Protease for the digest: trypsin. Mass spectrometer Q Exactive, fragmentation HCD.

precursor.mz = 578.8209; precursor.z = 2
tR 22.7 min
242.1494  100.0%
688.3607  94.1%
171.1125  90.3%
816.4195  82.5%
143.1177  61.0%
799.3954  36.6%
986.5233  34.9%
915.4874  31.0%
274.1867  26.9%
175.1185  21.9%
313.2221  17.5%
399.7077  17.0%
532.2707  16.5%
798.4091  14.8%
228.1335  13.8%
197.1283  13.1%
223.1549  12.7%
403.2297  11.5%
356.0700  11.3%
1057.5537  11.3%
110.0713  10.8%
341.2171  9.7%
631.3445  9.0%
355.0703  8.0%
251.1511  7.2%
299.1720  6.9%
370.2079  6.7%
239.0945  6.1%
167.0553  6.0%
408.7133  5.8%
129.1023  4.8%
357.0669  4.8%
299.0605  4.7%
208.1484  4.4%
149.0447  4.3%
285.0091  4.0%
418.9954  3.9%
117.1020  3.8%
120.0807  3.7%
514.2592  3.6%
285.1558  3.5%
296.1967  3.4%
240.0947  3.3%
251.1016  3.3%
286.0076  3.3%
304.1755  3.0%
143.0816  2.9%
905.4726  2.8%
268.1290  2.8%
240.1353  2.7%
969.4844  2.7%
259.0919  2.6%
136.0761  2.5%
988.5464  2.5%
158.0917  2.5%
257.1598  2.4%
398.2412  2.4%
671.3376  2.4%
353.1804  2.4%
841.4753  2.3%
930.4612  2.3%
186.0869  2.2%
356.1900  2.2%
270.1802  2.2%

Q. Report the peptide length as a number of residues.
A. It has 11 residues.

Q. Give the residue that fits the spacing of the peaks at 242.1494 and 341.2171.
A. The two peaks differ by 99.0677; this matches valine (V), residue mass 99.0684.

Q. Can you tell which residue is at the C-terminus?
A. Arginine, R.

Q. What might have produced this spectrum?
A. VAAVQGVEEVR
Match probability: 99%

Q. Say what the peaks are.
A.
m/z 175.1185: y1
m/z 274.1867: y2
m/z 403.2297: y3
m/z 532.2707: y4
m/z 631.3445: y5
m/z 688.3607: y6
m/z 816.4195: y7
m/z 408.7133: y7^2
m/z 915.4874: y8
m/z 986.5233: y9
m/z 1057.5537: y10
m/z 171.1125: b2
m/z 242.1494: b3
m/z 341.2171: b4
m/z 158.0917: y1-17
m/z 257.1598: y2-17
m/z 514.2592: y4-18
m/z 671.3376: y6-17
m/z 798.4091: y7-18
m/z 799.3954: y7-17
m/z 399.7077: y7-18^2
m/z 143.1177: a2
m/z 313.2221: a4
m/z 143.0816: internal-AA
m/z 186.0869: internal-QG
m/z 228.1335: internal-VQ
m/z 259.0919: internal-EE
m/z 285.1558: internal-VQG
m/z 299.1720: internal-AVQ
m/z 356.1900: internal-AVQG
m/z 370.2079: internal-AAVQ

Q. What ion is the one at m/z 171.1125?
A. At m/z 171.1125 the ion is b2, which denotes the first 2 residues (VA), charge 1+.

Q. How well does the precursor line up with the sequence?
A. Using the theoretical m/z of 578.8197, one obtains an error of +2.1 ppm.

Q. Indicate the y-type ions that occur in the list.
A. y1, y2, y3, y4, y5, y6, y7, y8, y9 and y10.